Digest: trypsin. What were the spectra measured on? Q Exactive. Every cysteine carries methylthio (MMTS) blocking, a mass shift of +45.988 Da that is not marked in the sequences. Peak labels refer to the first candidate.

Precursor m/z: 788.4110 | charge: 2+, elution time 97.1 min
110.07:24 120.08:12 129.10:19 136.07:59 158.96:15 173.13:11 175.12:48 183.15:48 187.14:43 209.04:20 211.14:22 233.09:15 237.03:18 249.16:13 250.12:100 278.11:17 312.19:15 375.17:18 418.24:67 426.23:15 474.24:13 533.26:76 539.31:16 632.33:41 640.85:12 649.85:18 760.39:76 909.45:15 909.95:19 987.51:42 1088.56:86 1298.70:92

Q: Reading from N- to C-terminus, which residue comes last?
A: Arginine, written R.

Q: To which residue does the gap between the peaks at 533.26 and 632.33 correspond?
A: Difference 99.07, in line with valine (V) (residue mass 99.07).

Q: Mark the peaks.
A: y1 175.12; y4 418.24; y5 533.26; y6 632.33; y7 760.39; y9 987.51; y10 1088.56; y12 1298.70; y12++ 649.85; b2 278.11; b3 375.17; y12-H2O++ 640.85; a2 250.12; internal PL-CO 183.15; internal PL 211.14; internal PLT 312.19; internal PLTN 426.23; internal PLTNI 539.31; immonium Y 136.07

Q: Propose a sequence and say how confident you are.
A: {"NYPLTNIQVN[+0.9840]GVSR": 0.99}

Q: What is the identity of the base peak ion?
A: Identity of m/z 250.12: a2 - the first 2 residues (NY), charge 1+, minus CO.

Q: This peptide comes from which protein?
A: E3 ubiquitin-protein ligase listerin (RKR1, Q04781), residues 1448 to 1461.

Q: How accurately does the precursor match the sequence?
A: The calculated m/z comes out at 788.4099, for an error of +1.4 ppm.